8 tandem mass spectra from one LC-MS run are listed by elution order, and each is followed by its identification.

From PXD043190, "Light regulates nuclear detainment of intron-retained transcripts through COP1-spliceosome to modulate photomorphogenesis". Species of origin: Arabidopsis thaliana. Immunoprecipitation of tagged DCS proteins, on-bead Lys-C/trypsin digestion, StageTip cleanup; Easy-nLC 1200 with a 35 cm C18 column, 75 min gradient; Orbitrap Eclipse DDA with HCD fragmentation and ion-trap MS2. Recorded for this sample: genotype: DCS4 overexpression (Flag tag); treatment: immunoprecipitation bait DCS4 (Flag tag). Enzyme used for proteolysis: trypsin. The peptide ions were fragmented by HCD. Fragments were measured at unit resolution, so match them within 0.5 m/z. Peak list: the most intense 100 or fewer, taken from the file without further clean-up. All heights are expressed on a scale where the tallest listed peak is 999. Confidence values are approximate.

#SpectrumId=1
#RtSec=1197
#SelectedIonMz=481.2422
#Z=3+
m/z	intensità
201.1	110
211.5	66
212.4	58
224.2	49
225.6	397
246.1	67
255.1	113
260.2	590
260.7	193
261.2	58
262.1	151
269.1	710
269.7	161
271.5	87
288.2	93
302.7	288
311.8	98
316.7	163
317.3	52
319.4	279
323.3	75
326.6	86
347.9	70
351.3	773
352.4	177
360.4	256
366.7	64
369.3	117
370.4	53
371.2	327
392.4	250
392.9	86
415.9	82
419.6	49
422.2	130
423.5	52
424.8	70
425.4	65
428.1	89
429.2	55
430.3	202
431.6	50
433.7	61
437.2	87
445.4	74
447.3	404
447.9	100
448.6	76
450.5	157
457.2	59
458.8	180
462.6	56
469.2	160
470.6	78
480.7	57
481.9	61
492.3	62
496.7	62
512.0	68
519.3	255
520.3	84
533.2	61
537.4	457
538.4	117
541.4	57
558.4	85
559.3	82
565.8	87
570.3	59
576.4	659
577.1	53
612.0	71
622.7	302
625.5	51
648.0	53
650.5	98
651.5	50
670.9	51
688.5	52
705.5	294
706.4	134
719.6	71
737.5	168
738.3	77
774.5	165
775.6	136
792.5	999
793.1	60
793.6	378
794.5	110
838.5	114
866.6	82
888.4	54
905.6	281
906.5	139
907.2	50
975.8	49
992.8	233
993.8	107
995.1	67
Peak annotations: 319.4 [y3], 447.3 [y4], 576.4 [y5], 705.5 [y6], 792.5 [y7], 905.6 [y8], 351.3 [b3], 450.5 [b4], 537.4 [b5], 269.1 [b5(2+)], 650.5 [b6], 737.5 [b7], 369.3 [b7(2+)], 866.6 [b8], 558.4 [y5-H2O], 774.5 [y7-H2O], 360.4 [b7-H2O(2+)], 352.4 [b3 isotope], 538.4 [b5 isotope], 651.5 [b6 isotope], 706.4 [y6 isotope], 738.3 [b7 isotope], 906.5 [y8 isotope]
Peptide candidates:
1. RGHVSLSEEQGSR (high, 99%)

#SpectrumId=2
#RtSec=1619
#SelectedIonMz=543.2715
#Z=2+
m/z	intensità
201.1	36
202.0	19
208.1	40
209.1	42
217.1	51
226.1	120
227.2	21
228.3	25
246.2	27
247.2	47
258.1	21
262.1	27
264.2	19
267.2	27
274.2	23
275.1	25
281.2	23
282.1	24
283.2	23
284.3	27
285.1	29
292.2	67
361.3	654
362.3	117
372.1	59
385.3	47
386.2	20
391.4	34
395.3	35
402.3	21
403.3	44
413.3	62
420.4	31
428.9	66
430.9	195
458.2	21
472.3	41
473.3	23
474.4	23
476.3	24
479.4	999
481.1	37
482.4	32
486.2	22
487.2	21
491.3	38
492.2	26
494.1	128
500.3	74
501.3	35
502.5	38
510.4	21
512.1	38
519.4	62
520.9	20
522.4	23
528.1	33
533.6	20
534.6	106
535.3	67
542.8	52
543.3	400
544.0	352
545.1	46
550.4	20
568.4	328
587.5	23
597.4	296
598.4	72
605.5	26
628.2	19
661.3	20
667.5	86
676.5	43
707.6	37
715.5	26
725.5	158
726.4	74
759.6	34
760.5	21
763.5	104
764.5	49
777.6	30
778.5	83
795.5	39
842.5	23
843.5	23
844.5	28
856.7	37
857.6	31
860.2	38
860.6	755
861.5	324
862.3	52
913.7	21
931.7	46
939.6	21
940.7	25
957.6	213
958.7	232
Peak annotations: 361.3 [y2], 476.3 [y3], 605.5 [y4], 763.5 [y6], 860.6 [y7], 430.9 [y7(2+)], 957.6 [y8], 479.4 [y8(2+)], 226.1 [b2], 725.5 [b7], 842.5 [y7-H2O], 843.5 [y7-NH3], 939.6 [y8-H2O], 534.6 [p-H2O(2+)], 362.3 [y2 isotope], 726.4 [b7 isotope], 764.5 [y6 isotope], 861.5 [y7 isotope]
Peptide candidates:
1. KPPSAEDWR (high, 99%)

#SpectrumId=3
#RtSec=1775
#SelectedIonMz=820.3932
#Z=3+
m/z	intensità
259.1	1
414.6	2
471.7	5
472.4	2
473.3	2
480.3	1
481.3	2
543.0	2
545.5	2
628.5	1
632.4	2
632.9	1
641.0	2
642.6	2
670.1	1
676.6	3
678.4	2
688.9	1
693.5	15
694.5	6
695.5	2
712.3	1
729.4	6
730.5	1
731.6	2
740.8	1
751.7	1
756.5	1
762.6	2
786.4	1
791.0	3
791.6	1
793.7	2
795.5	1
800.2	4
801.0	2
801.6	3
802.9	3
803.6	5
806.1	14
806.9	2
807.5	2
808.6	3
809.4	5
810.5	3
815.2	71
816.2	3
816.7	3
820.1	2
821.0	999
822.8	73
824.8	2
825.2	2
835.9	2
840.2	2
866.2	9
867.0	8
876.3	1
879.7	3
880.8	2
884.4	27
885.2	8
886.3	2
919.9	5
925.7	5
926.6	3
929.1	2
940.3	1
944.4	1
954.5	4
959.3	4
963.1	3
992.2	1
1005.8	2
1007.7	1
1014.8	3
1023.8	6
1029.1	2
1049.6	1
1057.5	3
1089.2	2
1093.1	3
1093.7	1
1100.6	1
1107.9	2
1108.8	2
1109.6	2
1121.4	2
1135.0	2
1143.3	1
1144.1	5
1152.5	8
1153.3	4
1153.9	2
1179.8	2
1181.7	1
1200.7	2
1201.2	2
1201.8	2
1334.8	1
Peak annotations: 693.5 [y7], 808.6 [y8], 1007.7 [y10], 866.2 [y17(2+)], 959.3 [y19(2+)], 1023.8 [y20(2+)], 729.4 [b6], 786.4 [b7], 641.0 [b11(2+)], 884.4 [b16(2+)], 963.1 [b18(2+)], 694.5 [y7 isotope], 730.5 [b6 isotope]
Peptide candidates:
1. RQEEGEGRPLQATQADASMGATR (high, 99%)

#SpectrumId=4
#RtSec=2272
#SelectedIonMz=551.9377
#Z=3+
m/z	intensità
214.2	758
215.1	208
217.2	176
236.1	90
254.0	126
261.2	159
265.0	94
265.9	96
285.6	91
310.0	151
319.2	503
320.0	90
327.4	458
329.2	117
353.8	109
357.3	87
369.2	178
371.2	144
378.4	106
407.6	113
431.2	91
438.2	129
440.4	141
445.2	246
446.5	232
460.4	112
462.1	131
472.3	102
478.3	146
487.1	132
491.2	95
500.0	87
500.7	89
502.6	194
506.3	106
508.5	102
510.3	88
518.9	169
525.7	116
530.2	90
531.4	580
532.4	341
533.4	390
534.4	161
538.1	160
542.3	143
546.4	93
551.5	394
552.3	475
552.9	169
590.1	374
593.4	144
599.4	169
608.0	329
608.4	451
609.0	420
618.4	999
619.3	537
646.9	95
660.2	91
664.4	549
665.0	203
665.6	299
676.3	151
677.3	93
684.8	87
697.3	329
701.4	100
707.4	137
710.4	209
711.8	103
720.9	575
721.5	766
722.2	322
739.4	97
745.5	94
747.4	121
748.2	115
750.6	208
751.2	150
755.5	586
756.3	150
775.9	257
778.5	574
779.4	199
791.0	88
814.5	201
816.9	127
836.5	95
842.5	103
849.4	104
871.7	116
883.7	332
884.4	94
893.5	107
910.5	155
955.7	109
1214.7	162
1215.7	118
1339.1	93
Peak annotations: 319.2 [y3], 531.4 [y5], 618.4 [y6], 755.5 [y7], 378.4 [y7(2+)], 542.3 [y10(2+)], 1214.7 [y11], 608.0 [y11(2+)], 664.4 [y12(2+)], 720.9 [y13(2+)], 214.2 [b2], 327.4 [b3], 440.4 [b4], 518.9 [b9(2+)], 619.3 [y6 isotope], 1215.7 [y11 isotope]
Peptide candidates:
1. NVLLMEAQHSPDSGR (high, 99%)

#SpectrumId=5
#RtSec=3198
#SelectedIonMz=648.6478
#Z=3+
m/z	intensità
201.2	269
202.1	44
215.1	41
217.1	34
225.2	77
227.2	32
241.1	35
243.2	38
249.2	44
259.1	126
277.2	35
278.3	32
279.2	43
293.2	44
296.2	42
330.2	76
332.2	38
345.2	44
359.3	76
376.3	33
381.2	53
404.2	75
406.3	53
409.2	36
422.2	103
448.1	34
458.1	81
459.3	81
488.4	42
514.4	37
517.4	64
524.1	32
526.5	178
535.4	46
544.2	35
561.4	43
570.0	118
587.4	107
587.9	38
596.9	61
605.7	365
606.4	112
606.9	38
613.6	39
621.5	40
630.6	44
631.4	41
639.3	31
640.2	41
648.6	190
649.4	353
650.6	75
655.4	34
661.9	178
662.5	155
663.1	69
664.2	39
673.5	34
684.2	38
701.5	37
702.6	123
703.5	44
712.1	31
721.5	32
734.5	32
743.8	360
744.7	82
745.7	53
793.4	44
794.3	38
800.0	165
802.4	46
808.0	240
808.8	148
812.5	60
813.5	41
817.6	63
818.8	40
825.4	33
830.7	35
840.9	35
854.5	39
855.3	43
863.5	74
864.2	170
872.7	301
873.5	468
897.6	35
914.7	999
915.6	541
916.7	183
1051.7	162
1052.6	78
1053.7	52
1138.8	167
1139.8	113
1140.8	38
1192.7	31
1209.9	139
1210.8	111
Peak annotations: 359.3 [y3], 488.4 [y4], 702.6 [y6], 817.6 [y7], 914.7 [y8], 458.1 [y8(2+)], 1051.7 [y9], 526.5 [y9(2+)], 1138.8 [y10], 570.0 [y10(2+)], 1209.9 [y11], 605.7 [y11(2+)], 661.9 [y12(2+)], 743.8 [y13(2+)], 808.0 [y14(2+)], 872.7 [y15(2+)], 459.3 [b4], 703.5 [y6 isotope], 915.6 [y8 isotope], 1052.6 [y9 isotope], 1139.8 [y10 isotope], 1210.8 [y11 isotope]
Peptide candidates:
1. SLEEYLASHPDDVEALR (high, 99%)

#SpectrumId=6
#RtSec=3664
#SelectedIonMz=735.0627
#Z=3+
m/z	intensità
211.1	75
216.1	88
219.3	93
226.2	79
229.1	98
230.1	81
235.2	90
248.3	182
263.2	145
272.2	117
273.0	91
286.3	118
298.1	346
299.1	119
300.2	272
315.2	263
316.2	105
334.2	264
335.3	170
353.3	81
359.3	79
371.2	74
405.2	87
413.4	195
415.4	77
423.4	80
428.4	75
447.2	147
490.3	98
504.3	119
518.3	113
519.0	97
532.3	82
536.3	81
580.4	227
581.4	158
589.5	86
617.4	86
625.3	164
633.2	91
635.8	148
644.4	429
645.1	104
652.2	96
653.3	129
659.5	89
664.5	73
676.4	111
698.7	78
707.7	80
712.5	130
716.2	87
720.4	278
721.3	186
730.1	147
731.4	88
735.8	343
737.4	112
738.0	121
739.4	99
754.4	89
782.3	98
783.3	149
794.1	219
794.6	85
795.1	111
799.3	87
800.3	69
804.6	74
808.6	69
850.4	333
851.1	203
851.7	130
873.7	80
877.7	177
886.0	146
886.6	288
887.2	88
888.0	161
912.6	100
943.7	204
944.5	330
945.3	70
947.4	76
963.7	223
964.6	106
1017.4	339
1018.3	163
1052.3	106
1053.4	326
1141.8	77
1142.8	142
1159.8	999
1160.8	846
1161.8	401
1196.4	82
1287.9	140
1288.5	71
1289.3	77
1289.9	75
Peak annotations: 248.3 [y2], 720.4 [y7], 963.7 [y9], 1159.8 [y11], 580.4 [y11(2+)], 1287.9 [y12], 644.4 [y12(2+)], 794.1 [y14(2+)], 850.4 [y15(2+)], 886.0 [y16(2+)], 943.7 [y17(2+)], 1017.4 [y18(2+)], 504.3 [b5], 617.4 [b6], 1141.8 [b10], 415.4 [b4-H2O], 712.5 [b7-H2O], 964.6 [y9 isotope], 1160.8 [y11 isotope]
Peptide candidates:
1. VAFDALLWKPVNEGSSQITK (high, 99%)

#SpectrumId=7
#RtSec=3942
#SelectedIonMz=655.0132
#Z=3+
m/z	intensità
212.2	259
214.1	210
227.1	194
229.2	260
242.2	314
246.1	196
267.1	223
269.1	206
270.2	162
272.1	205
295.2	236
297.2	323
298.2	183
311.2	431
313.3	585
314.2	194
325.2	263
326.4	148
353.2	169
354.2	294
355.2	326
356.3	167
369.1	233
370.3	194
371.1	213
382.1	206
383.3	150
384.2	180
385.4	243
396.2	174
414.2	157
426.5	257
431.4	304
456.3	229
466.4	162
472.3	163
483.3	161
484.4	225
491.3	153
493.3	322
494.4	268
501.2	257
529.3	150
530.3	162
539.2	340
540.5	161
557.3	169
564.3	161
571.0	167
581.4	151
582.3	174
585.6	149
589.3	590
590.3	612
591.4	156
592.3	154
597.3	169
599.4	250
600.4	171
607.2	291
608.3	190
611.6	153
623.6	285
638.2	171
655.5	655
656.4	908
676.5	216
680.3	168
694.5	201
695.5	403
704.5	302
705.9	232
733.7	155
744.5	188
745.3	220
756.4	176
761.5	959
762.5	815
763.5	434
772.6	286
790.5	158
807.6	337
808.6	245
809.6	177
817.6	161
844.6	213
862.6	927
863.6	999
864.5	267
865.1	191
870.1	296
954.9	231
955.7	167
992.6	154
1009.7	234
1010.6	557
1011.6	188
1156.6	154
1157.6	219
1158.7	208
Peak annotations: 431.4 [y4], 589.3 [y6], 704.5 [y7], 761.5 [y8], 862.6 [y9], 1009.7 [y10], 1156.6 [y11], 313.3 [b3], 483.3 [b5], 694.5 [b8], 807.6 [b9], 229.2 [y2-NH3], 744.5 [y8-NH3], 844.6 [y9-H2O], 790.5 [b9-NH3]
Peptide candidates:
1. AIQIGPGGIFFTGDGTGQVK (high, 99%)

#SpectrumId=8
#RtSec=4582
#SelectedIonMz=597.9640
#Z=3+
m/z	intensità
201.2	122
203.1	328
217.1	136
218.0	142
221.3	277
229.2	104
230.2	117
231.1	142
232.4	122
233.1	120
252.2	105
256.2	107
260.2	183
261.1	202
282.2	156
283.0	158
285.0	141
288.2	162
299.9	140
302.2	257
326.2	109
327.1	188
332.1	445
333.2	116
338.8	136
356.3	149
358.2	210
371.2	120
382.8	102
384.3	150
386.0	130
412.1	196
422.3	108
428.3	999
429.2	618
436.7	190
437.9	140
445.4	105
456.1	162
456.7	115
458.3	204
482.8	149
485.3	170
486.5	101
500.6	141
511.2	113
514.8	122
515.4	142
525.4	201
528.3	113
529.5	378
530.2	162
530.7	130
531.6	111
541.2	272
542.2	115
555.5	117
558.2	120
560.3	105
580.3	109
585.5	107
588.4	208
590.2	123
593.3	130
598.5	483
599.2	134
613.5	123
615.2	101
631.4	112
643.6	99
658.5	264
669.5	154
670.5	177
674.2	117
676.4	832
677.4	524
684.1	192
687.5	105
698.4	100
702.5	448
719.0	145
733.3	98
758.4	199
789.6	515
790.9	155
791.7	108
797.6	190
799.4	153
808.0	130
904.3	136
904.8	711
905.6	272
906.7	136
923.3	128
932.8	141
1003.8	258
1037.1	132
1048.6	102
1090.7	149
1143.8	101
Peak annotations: 260.2 [y2], 428.3 [y4], 529.5 [y5], 676.4 [y6], 789.6 [y7], 904.8 [y8], 1090.7 [y9], 203.1 [b2], 332.1 [b3], 445.4 [b4], 560.3 [b5], 631.4 [b6], 702.5 [b7], 905.6 [y8 isotope]
Peptide candidates:
1. SDELDAAWDLFTPALK (high, 99%)